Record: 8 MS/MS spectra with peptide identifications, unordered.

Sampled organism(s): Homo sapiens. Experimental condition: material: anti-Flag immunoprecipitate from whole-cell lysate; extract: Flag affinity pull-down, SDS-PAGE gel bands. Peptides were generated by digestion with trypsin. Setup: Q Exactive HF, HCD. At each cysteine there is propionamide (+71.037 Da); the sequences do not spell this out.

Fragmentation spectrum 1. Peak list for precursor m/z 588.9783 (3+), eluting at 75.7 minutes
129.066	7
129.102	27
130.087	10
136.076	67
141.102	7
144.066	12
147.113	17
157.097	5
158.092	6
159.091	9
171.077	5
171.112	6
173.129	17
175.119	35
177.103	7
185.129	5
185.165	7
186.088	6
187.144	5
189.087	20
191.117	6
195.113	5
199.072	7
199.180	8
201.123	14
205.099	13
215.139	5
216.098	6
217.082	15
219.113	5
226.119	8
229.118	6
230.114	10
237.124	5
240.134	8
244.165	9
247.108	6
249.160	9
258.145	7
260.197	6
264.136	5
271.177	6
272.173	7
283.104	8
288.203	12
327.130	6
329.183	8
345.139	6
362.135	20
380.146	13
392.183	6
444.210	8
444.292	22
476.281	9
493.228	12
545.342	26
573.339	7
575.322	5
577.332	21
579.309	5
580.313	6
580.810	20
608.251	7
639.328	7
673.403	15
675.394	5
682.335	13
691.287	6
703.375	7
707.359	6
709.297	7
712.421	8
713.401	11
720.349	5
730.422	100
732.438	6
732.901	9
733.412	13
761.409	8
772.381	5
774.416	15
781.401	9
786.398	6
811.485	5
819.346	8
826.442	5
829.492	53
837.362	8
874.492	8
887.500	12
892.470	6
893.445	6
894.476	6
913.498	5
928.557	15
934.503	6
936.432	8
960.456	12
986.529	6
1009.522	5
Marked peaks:
- VG-CO internal, 129.102
- imm. Y, 136.076
- VG internal, 157.097
- y1-NH3, 158.092
- y1, 175.119
- GQ internal, 186.088
- a2, 189.087
- b2-H2O, 199.072
- LD-CO internal, 201.123
- b2, 217.082
- LD internal, 229.118
- TQ internal, 230.114
- TGV-H2O internal, 240.134
- TGV internal, 258.145
- y2-NH3, 271.177
- y2, 288.203
- DTQ-H2O internal, 327.130
- TQV internal, 329.183
- DTQ internal, 345.139
- b3-H2O, 362.135
- b3, 380.146
- YLD internal, 392.183
- DTQV internal, 444.210
- y4, 444.292
- b4, 493.228
- y5, 545.342
- b5, 608.251
- y6, 673.403
- b6-H2O, 691.287
- b6, 709.297
- y7-NH3, 713.401
- y7, 730.422
- y8-H2O, 811.485
- b7-H2O, 819.346
- y8, 829.492
- b7, 837.362
- y9, 928.557
- b8, 936.432
Possible peptides:
1) DTYLDTQVVGQTGVIR (0.99)
Monoisotopic mass: 1763.9054 Da | Bond coverage: 13 of 15 | Residues the ladder does not order: D1-T2, G13-V14

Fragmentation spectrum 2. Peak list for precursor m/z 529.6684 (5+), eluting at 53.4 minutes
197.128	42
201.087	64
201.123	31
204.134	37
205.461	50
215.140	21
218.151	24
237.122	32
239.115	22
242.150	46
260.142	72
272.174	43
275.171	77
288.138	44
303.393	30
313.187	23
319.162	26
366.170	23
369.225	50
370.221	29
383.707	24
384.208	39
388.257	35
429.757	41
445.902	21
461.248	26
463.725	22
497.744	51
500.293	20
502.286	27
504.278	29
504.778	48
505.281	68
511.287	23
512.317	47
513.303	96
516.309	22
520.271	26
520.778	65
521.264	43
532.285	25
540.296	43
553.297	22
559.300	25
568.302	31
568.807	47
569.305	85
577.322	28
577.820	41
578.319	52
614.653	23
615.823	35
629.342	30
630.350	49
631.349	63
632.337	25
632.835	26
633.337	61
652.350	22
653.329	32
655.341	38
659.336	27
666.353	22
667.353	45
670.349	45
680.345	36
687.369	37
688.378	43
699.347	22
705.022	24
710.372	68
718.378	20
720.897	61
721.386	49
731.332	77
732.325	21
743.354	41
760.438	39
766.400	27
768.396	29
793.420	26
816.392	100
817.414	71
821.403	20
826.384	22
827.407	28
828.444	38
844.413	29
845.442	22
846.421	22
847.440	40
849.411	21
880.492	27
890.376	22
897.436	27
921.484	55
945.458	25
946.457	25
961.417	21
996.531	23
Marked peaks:
- b2, 201.087
- y2, 204.134
- y17^3, 614.653
- y11^2, 615.823
- y18^3, 652.350
- y6, 655.341
- b13-NH3^2, 699.347
- y19^3, 710.372
- y13^2, 720.897
- b15-NH3^2, 816.392
- y15^2, 828.444
- y17^2, 921.484
- y9, 996.531
Possible peptides:
1) AEDSICLADSKPLPHQNVTNHVGK (0.90)
Monoisotopic mass: 2643.3075 Da | Bond coverage: 10 of 23 | Residues the ladder does not order: A1-E2, D3-I5, A8-D9, S10-K11, P12-L13, P14-H15, Q16-V18, T19-V22, G23-K24

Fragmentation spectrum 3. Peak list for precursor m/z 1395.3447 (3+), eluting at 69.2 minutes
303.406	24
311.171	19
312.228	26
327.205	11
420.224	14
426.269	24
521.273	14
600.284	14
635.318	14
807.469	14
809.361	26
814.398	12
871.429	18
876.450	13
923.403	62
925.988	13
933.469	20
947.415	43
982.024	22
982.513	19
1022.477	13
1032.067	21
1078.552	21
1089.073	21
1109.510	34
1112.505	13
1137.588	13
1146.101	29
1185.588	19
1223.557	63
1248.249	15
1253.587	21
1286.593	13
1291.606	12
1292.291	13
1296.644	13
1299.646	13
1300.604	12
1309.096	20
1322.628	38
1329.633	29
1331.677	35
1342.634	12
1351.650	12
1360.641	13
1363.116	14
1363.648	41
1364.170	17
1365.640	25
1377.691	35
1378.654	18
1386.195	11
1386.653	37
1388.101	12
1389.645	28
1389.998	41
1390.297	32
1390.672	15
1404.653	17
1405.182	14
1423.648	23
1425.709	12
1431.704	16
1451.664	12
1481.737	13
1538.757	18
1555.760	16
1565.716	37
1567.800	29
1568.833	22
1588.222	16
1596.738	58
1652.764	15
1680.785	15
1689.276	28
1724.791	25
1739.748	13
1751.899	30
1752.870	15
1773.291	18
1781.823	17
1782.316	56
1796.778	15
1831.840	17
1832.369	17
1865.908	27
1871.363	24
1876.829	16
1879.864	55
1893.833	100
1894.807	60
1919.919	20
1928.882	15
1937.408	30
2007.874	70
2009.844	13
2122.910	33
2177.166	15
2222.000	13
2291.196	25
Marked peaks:
- NPV internal, 311.171
- b3, 312.228
- VLN internal, 327.205
- y3, 420.224
- b4, 426.269
- y4, 521.273
- y5, 635.318
- b8, 807.469
- y6, 809.361
- y7, 923.403
- y16^2, 947.415
- b19^2, 982.024
- y8, 1022.477
- b21^2, 1089.073
- y9, 1109.510
- b22-NH3^2, 1137.588
- b22^2, 1146.101
- y10, 1223.557
- y35^3, 1291.606
- y22^2, 1300.604
- y11, 1322.628
- precursor-NH3^3, 1389.645
- b27^2, 1431.704
- y12, 1451.664
- y13, 1565.716
- b16-NH3, 1567.800
- y28-NH3^2, 1588.222
- y28^2, 1596.738
- y30-NH3^2, 1680.785
- y30^2, 1689.276
- y31^2, 1724.791
- y14, 1739.748
- y32-NH3^2, 1773.291
- y32^2, 1781.823
- y32^2 isotope, 1782.316
- y15, 1796.778
- b34^2, 1832.369
- y34-NH3^2, 1871.363
- y16-NH3, 1876.829
- y34^2, 1879.864
- y16, 1893.833
- y17, 2007.874
- y18, 2122.910
- b21, 2177.166
- y19, 2222.000
- b22, 2291.196
Possible peptides:
1) VVLNPVNAGQPLHASSHQLVDNPGCNEVNSVNCNTSWK (0.99)
Monoisotopic mass: 4182.9964 Da | Bond coverage: 24 of 37 | Residues the ladder does not order: V1-L3, P5-V6, G9-Q10, P11-S16, H17-L19, S36-K38

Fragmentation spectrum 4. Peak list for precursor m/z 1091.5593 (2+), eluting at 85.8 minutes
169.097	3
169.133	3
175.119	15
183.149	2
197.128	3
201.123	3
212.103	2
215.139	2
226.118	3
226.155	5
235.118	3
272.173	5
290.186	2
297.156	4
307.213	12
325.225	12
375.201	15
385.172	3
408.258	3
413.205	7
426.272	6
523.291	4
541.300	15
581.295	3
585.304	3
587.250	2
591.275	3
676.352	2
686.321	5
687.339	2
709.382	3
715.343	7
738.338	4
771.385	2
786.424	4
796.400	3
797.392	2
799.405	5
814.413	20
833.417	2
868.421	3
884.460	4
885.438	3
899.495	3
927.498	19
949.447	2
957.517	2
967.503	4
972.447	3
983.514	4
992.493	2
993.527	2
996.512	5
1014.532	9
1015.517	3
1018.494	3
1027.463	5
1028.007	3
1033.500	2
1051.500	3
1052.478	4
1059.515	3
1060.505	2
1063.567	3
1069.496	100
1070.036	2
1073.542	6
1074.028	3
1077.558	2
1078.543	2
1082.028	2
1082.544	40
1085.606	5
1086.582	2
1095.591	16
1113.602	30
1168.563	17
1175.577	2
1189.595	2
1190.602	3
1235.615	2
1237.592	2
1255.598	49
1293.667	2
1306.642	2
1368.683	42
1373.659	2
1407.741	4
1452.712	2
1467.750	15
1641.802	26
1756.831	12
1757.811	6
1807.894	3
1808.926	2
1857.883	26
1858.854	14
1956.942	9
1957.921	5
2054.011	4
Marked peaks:
- PV-CO internal, 169.133
- y1, 175.119
- PV internal, 197.128
- VT internal, 201.123
- b2, 226.155
- b3-H2O, 307.213
- b3, 325.225
- y3, 375.201
- b4-H2O, 408.258
- PVTD internal, 413.205
- b4, 426.272
- b5-H2O, 523.291
- b5, 541.300
- PVTDC internal, 587.250
- y5, 591.275
- PVTDCV internal, 686.321
- b6, 715.343
- y6, 738.338
- a7, 786.424
- b7-NH3, 797.392
- b7, 814.413
- b8, 927.498
- y8, 972.447
- b9-H2O, 996.512
- b9, 1014.532
- y18-H2O^2, 1018.494
- y9-NH3, 1052.478
- y9, 1069.496
- precursor-H2O^2, 1082.544
- a10, 1085.606
- b10-H2O, 1095.591
- b10, 1113.602
- y10, 1168.563
- y11-H2O, 1237.592
- y11, 1255.598
- y12, 1368.683
- y13, 1467.750
- y14, 1641.802
- y15, 1756.831
- b16, 1807.894
- y16, 1857.883
- y17, 1956.942
- y18, 2054.011
Possible peptides:
1) KPVTDCVISVPSFFTDAER (0.90)
Monoisotopic mass: 2181.0776 Da | Bond coverage: 15 of 18 | Residues the ladder does not order: S12-F13, T15-D16, A17-E18

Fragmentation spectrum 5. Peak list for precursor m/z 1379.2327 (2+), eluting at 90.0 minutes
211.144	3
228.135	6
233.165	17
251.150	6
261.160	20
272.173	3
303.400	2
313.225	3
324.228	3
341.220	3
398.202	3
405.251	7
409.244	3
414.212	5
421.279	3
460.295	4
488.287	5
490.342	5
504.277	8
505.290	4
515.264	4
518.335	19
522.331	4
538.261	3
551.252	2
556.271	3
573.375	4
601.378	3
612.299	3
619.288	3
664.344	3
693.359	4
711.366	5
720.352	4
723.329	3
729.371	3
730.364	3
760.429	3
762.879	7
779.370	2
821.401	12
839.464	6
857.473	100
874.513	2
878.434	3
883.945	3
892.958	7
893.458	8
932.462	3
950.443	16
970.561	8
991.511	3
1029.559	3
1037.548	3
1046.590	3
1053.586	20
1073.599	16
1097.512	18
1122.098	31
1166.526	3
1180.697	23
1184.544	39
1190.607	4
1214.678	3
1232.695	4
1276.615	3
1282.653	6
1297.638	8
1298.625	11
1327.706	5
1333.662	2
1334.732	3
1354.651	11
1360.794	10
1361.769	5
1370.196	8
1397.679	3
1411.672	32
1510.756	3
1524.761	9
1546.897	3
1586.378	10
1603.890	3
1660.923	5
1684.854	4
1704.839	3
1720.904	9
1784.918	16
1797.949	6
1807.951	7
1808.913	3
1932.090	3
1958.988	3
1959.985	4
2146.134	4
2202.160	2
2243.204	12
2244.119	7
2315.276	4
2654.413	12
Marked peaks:
- b2, 251.150
- b3, 414.212
- b4, 515.264
- y6, 730.364
- b16-NH3^2, 892.958
- b16-NH3^2 isotope, 893.458
- b9, 1037.548
- y9, 1053.586
- y20^2, 1122.098
- b22-NH3^2, 1190.607
- y11, 1282.653
- y12, 1397.679
- y13, 1510.756
- b15, 1704.839
- y15, 1720.904
- y16, 1807.951
- y19, 2146.134
- y20, 2243.204
Possible peptides:
1) LHYTPPLQSPIIDNDPLLGQSPWR (0.90)
Monoisotopic mass: 2756.4286 Da | Bond coverage: 11 of 23 | Residues the ladder does not order: L1-H2, P6-Q8, P10-I11, N14-D15, P16-L18, G19-R24

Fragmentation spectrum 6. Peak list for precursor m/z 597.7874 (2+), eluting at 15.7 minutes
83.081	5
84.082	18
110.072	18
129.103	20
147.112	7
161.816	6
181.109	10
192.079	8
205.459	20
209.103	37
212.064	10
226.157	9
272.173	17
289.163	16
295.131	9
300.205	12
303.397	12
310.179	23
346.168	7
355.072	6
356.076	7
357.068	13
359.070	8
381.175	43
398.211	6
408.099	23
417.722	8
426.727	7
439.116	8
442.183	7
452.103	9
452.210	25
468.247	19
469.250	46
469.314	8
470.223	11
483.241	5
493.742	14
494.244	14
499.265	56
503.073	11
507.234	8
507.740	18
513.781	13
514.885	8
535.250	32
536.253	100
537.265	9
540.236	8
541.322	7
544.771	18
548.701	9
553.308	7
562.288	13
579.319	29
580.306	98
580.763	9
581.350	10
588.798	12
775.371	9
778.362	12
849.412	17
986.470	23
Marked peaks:
- imm. K-NH3, 84.082
- imm. H, 110.072
- y1-H2O, 129.103
- y1, 147.112
- a2, 181.109
- b2, 209.103
- b3, 346.168
- y6-NH3^2, 381.175
- b5-H2O, 470.223
- y8^2, 493.742
- y8^2 isotope, 494.244
- y6, 778.362
- y7, 849.412
- y8, 986.470
Possible peptides:
1) AHHAACKEEK (0.90)
Monoisotopic mass: 1193.5611 Da | Bond coverage: 4 of 9 | Residues the ladder does not order: A1-H2, A5-E9

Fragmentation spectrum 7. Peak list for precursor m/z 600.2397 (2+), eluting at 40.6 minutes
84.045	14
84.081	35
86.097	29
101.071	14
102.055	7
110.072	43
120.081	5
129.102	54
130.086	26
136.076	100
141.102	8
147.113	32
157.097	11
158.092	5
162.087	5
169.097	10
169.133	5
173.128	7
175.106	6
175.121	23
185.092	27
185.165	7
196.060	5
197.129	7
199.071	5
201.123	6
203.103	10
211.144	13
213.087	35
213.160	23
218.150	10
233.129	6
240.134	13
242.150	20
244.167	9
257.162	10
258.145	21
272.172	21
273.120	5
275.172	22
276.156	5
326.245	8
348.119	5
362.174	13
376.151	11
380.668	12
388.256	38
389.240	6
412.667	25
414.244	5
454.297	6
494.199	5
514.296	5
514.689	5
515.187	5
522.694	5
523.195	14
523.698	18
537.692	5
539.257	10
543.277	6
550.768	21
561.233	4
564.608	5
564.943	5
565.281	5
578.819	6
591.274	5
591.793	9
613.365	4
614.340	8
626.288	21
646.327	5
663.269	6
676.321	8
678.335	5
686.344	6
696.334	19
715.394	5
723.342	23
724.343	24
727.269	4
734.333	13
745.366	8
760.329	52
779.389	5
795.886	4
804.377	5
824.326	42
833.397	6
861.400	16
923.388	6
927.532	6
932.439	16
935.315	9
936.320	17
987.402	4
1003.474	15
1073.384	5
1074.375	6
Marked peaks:
- imm. E-H2O, 84.045
- imm. E, 102.055
- imm. Y, 136.076
- y1-NH3, 158.092
- y1, 175.121
- a2, 185.092
- b2, 213.087
- b3, 376.151
- y6-CH4SO^2, 380.668
- y6^2, 412.667
- y7^2, 494.199
- y5, 727.269
- y6-CH4SO, 760.329
- y6, 824.326
- y7-CH4SO, 923.388
- y7, 987.402
Possible peptides:
1) DPYPEEM(+15.99)M(+15.99)R (0.95)
Monoisotopic mass: 1198.4635 Da | Bond coverage: 4 of 8 | Residues the ladder does not order: D1-P2, E5-M8

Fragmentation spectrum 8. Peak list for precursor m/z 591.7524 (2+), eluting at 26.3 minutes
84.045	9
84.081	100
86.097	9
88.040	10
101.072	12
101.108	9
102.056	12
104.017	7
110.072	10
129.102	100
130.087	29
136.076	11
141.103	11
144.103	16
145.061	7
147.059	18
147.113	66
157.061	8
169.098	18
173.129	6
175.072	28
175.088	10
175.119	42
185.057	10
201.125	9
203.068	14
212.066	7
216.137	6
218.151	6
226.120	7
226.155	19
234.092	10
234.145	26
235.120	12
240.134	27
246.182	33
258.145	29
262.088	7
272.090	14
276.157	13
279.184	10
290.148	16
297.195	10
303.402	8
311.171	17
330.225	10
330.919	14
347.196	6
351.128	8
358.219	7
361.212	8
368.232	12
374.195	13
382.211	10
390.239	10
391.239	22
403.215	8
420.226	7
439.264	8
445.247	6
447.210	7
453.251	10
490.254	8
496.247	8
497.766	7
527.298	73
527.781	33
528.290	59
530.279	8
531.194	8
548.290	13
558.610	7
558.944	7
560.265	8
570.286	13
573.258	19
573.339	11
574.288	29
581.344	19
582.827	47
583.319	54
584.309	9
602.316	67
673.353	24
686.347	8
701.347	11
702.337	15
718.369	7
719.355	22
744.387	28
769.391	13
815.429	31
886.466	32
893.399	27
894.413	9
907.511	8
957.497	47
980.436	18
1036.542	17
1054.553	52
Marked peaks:
- imm. E-H2O, 84.045
- imm. K-NH3, 84.081
- a1, 88.040
- imm. Q, 101.072
- imm. K, 101.108
- imm. E, 102.056
- y1-H2O, 129.102
- y1-NH3, 130.087
- y1, 147.113
- a2, 175.072
- b2-H2O, 185.057
- b2, 203.068
- y2, 246.182
- b3-H2O, 272.090
- y3, 361.212
- y7^2, 447.210
- y4, 490.254
- y6-H2O, 701.347
- y6-NH3, 702.337
- y6, 719.355
- y7, 893.399
- y8, 980.436
Possible peptides:
1) DSSCQTEDVK (0.99)
Monoisotopic mass: 1181.4870 Da | Bond coverage: 7 of 9 | Residues the ladder does not order: D1-S2, Q5-T6